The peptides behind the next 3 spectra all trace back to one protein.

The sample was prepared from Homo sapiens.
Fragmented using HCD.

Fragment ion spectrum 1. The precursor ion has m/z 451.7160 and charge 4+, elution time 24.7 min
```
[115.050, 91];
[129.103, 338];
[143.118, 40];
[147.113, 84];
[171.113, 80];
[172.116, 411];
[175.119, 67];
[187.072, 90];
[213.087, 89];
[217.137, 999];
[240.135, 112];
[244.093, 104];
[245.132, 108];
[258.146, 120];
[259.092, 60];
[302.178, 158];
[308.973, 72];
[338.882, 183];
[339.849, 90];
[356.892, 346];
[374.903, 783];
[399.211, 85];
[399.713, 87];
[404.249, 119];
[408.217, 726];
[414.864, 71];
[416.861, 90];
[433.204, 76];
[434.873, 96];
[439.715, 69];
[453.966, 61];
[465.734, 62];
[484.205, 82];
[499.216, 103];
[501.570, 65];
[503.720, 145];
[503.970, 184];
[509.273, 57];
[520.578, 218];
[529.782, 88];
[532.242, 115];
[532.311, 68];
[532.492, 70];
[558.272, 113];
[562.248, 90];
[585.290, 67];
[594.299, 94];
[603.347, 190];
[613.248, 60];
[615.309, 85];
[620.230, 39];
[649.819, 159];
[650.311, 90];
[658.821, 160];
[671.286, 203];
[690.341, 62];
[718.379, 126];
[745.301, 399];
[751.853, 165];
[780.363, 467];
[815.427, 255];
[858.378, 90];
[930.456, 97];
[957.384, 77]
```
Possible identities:
1. MLGGEEEKDPDAQKKE - 99%
Fragment matches:
115.050  int GG
143.118  int LG-CO
171.113  int LG
187.072  int GE
213.087  int DP
217.137  a2
244.093  int GGE
245.132  b2
258.146  y2-H2O
259.092  int EE
302.178  y5++
399.211  y7-H2O++
399.713  y7-H2O++ iso1
404.249  y3
408.217  y7++
465.734  y8++
501.570  y13+++
520.578  y14+++
529.782  y9++
532.311  y4
558.272  y15+++
585.290  y10-H2O++
594.299  y10++
603.347  y5
649.819  y11-H2O++
650.311  y11-NH3++
658.821  y11++
718.379  y6
751.853  y13++
780.363  y14++
815.427  y7
930.456  y8

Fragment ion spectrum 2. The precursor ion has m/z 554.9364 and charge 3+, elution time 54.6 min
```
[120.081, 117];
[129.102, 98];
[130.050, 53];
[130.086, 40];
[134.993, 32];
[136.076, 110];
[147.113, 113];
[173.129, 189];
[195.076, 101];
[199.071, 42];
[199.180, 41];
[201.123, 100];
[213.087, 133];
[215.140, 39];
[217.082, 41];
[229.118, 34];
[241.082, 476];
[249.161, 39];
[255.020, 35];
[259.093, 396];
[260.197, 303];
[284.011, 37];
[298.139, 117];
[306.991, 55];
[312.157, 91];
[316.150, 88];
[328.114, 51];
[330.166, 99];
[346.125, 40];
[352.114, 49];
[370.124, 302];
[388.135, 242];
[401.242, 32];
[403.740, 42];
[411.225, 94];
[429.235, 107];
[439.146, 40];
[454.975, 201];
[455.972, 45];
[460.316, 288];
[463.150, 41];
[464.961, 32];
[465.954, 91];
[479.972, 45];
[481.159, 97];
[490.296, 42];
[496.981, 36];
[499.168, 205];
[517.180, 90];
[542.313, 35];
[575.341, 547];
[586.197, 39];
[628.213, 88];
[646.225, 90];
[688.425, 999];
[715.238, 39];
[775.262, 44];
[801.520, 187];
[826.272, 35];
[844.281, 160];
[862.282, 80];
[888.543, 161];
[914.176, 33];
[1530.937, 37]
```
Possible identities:
1. EEEEEESILDTVLK - 99%
Fragment matches:
129.102  y1-H2O
130.086  y1-NH3
147.113  y1
173.129  int SI-CO
199.071  int ES-H2O
201.123  int SI
217.082  int ES
229.118  int LD
241.082  b2-H2O
259.093  b2
260.197  y2
298.139  int DTV-H2O
312.157  int ESI-H2O
316.150  int DTV
328.114  int EES-H2O
330.166  int ESI
346.125  int EES
370.124  b3-H2O
388.135  b3
429.235  int SILD
460.316  y4
499.168  b4-H2O
517.180  b4
575.341  y5
628.213  b5-H2O
646.225  b5
688.425  y6
775.262  b6
801.520  y7
844.281  b7-H2O
862.282  b7
888.543  y8

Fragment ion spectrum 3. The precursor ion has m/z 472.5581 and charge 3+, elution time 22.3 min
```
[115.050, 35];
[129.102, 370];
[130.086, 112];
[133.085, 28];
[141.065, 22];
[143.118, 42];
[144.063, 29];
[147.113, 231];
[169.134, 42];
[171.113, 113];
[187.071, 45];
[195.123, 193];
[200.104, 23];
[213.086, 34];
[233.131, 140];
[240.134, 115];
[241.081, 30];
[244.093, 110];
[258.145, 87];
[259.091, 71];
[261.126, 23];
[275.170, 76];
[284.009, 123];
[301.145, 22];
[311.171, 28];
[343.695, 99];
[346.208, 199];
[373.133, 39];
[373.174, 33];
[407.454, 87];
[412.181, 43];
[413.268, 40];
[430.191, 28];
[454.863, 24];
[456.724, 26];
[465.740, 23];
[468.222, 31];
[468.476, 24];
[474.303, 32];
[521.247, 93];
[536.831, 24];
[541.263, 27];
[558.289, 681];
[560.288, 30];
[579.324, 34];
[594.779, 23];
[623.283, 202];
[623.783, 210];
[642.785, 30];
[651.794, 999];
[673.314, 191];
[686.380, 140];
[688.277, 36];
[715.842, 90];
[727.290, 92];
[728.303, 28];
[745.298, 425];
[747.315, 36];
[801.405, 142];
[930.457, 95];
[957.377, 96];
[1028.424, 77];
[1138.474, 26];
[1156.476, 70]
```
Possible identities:
1. LGGEEEKDPDAQK - 99%
Fragment matches:
115.050  int GG
129.102  y1-H2O
130.086  y1-NH3
143.118  a2
147.113  y1
171.113  b2
187.071  int GE
200.104  int AQ
213.086  int DP
241.081  int EE-H2O
244.093  int GGE
258.145  y2-NH3
259.091  int EE
275.170  y2
346.208  y3
373.133  int GGEE
373.174  int EKD
412.181  int PDAQ
456.724  y8-H2O++
521.247  y9-H2O++
541.263  y5-NH3
558.289  y5
623.283  y11++
623.783  y11++ iso1
642.785  y12-H2O++
651.794  y12++
673.314  y6
801.405  y7
930.457  y8

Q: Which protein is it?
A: Complexin-2 (CPLX2, Q6PUV4).

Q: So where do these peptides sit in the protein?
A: MLGGEEEKDPDAQKKE (19-34), LGGEEEKDPDAQK (20-32), EEEEEESILDTVLK (109-122).

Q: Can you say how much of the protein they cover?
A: Covered residues: 30/134 (22%).